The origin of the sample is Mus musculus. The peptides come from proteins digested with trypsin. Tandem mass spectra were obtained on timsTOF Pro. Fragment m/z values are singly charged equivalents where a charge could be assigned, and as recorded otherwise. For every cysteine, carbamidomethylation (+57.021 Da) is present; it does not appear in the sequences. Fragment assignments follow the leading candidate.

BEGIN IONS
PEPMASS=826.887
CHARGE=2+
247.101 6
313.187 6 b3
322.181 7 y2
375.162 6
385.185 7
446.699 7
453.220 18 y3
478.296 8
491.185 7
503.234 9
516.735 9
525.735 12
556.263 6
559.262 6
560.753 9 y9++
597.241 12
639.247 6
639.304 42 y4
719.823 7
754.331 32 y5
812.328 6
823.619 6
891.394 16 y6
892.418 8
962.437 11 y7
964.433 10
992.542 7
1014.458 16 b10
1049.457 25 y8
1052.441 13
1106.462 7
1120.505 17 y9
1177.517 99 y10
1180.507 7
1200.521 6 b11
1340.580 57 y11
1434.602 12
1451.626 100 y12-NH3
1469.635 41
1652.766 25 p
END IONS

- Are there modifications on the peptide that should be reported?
  Nope.

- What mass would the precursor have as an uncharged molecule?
  A neutral mass of 1651.759 Da follows from (m/z − 1.00728) × 2.

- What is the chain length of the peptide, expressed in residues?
  It contains 14 residues.

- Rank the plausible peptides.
  AIQYGASAHDWMFR
Reliability: 0.99

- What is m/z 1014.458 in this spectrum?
  m/z: 1014.458 | Ion: b10 | Description: the first 10 residues (AIQYGASAHD), charge 1+